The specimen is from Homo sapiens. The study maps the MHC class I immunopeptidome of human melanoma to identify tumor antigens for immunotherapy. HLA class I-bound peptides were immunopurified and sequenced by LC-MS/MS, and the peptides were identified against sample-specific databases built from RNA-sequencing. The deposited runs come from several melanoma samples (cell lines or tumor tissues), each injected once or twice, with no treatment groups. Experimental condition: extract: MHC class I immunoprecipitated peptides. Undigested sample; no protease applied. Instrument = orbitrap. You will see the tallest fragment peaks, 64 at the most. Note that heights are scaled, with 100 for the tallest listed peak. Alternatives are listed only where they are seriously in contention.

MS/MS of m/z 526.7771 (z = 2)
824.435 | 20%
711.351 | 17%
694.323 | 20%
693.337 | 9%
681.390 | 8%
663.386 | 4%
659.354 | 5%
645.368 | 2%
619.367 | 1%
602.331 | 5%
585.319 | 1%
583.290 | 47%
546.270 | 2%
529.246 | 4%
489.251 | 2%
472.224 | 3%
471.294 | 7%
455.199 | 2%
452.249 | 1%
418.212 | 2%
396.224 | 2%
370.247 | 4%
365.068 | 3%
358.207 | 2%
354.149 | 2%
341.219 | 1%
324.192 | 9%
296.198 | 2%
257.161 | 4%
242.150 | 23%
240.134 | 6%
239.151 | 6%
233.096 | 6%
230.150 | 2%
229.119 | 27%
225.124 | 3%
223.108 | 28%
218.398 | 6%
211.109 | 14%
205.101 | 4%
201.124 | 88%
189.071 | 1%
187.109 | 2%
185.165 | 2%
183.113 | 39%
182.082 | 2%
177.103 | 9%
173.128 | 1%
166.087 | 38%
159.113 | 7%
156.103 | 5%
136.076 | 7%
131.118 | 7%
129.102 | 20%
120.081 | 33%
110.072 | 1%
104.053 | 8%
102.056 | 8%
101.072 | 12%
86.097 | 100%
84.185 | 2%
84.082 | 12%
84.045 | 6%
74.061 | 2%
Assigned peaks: 166.087 (y1) | 223.108 (y2) | 354.149 (y3) | 455.199 (y4) | 583.290 (y5) | 711.351 (y6) | 824.435 (y7) | 229.119 (b2) | 693.337 (y6-H2O) | 694.323 (y6-NH3) | 211.109 (b2-H2O) | 324.192 (b3-H2O) | 452.249 (b4-H2O) | 681.390 (b6-H2O) | 102.056 (a1) | 201.124 (a2) | 189.071 (int MG) | 205.101 (int TM-CO) | 230.150 (int KT) | 233.096 (int TM) | 242.150 (int LQ) | 257.161 (int QK) | 341.219 (int VLQ) | 358.207 (int QKT) | 370.247 (int LQK) | 418.212 (int KTMG) | 471.294 (int LQKT) | 489.251 (int QKTM) | 74.061 (Imm-T) | 84.045 (Imm-E-H2O) | 84.082 (Imm-K-NH3) | 86.097 (Imm-L/I) | 101.072 (Imm-Q) | 104.053 (Imm-M) | 120.081 (Imm-F)
Top hit: EVLQKTMGF
Match confidence: 99%
Other possibilities: none
Modified residues: none
Formula: C47H77N11O14S
Calculated mass: 1051.5372 Da
Error: +2.3 ppm
Bond coverage: 7 of 8
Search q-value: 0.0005
Taxon: Homo sapiens
Neutral mass: 1051.540 Da
Stretches of unproven order: E1-V2